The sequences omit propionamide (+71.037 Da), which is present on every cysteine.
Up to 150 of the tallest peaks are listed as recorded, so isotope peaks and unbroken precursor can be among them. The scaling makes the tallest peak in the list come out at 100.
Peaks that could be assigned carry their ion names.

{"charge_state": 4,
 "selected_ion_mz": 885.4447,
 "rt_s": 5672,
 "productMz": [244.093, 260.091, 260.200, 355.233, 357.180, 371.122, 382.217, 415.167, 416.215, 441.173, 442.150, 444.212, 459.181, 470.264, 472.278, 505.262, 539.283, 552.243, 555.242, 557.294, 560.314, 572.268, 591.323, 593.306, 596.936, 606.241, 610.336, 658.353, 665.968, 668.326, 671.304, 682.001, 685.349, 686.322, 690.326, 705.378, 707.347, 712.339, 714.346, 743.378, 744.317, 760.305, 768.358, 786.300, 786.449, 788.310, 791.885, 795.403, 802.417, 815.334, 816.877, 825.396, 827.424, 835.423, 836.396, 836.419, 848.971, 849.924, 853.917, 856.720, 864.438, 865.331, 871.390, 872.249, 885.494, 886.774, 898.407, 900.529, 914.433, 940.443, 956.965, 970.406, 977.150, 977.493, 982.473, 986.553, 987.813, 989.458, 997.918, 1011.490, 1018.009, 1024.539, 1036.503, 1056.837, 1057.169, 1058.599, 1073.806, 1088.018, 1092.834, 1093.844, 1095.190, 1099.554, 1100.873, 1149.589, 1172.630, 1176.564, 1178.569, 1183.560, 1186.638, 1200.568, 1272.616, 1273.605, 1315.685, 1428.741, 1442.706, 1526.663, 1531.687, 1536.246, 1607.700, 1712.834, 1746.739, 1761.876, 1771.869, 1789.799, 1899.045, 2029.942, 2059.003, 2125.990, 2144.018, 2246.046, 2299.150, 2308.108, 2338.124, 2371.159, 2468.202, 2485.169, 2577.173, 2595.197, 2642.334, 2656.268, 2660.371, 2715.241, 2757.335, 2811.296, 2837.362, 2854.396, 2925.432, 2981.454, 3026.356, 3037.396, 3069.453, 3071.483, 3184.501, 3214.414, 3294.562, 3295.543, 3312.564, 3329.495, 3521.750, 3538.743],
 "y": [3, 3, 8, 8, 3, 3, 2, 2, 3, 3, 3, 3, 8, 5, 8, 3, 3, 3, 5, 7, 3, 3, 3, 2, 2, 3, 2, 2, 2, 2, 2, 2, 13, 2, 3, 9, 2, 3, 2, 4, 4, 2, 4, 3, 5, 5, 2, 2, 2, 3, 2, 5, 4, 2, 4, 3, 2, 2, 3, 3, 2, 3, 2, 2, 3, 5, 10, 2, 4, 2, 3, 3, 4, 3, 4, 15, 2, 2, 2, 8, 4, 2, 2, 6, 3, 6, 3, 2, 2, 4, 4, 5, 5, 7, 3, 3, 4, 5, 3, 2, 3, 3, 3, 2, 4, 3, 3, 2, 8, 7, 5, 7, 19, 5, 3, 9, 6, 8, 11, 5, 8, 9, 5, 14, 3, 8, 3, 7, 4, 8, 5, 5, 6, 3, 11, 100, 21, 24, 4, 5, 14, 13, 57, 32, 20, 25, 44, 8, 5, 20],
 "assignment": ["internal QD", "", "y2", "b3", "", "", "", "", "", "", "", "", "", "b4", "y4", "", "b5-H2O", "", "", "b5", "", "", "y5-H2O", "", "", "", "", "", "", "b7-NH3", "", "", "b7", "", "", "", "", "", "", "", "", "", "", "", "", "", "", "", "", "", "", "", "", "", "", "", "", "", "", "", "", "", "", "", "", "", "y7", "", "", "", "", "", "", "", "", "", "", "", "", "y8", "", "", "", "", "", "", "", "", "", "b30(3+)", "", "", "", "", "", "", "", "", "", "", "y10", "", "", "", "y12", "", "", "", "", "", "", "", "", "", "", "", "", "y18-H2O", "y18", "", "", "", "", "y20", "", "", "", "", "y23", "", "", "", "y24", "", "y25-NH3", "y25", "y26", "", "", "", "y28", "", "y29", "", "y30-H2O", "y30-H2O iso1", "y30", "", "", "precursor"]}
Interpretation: LLQDSGAPDGTLNIIHGQHEAVNFICDHPDIK (confidence 99%)
Error: +5.3 ppm
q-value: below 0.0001
Source protein: Methylmalonate-semialdehyde/malonate-semialdehyde dehydrogenase [acylating], mitochondrial (ALDH6A1, Q02252)
Location: 224-255
Order taken from the database: G10-L12, N13-I14, I15-E20, A21-V22, N23-F24, C26-H28, P29-D30, I31-K32

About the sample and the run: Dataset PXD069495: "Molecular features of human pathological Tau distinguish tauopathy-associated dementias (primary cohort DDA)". Source organism: Homo sapiens. Conditions of this sample: material: cerebral cortex; clinical group: chronic traumatic encephalopathy; extract: sarkosyl-insoluble fraction. Peptides were produced with trypsin as the protease. The spectra were recorded on timsTOF Pro.